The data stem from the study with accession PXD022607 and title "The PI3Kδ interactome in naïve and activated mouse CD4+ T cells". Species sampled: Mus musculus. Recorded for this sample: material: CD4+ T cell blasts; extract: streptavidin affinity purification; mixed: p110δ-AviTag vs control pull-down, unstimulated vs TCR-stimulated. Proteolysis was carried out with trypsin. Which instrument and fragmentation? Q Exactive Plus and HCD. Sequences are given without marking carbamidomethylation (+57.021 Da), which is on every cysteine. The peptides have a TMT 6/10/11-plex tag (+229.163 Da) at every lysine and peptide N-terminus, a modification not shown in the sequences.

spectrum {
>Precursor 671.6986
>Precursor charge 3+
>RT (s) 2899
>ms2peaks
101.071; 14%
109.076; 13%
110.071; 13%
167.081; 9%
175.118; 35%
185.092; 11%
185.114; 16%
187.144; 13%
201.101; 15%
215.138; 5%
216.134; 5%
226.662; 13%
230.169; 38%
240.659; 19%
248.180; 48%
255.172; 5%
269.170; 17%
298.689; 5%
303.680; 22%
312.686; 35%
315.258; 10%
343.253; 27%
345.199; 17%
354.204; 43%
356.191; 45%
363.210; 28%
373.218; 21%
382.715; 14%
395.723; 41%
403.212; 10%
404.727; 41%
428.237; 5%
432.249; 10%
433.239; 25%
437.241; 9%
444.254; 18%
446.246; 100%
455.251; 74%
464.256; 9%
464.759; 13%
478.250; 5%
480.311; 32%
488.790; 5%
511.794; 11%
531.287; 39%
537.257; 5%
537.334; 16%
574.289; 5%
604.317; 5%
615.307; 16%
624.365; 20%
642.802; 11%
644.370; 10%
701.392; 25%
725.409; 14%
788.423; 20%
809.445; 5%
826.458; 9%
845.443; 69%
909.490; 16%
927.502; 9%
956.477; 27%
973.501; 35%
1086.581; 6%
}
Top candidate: LHGSTTTLQGSGISAPTR
Assignment confidence: almost certain
Mods: only the fixed ones
Elemental formula: C82[13C]4H146N25[15N]O29
Monoisotopic mass: 2012.0854 Da
Bonds covered: 16 of 17
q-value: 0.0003
Protein: Echinoderm microtubule-associated protein-like 3 (Eml3, Q8VC03)
Taxon: Mus musculus
Precursor neutral mass: 2012.074 Da
Order not shown by the fragments: P16-T17
Fragment ions: 101.071 -> imm. Q | 110.071 -> imm. H | 175.118 -> y1 | 187.144 -> int. TL-CO | 215.138 -> int. TL | 230.169 -> intact tag | 240.659 -> b2++ | 269.170 -> b3++ | 303.680 -> b4-H2O++ | 312.686 -> b4++ | 315.258 -> a1 | 343.253 -> b1 | 354.204 -> b5-H2O++ | 356.191 -> y3-NH3 | 363.210 -> b5++ | 373.218 -> y3 | 404.727 -> b6-H2O++ | 444.254 -> y4 | 455.251 -> b7-H2O++ | 464.256 -> b7++ | 478.250 -> y10-H2O++ | 480.311 -> b2 | 511.794 -> b8-H2O++ | 531.287 -> y5 | 537.334 -> b3 | 624.365 -> b4 | 644.370 -> y6 | 701.392 -> y7 | 725.409 -> b5 | 788.423 -> y8 | 826.458 -> b6 | 845.443 -> y9 | 909.490 -> b7-H2O | 927.502 -> b7 | 956.477 -> y10-NH3 | 973.501 -> y10 | 1086.581 -> y11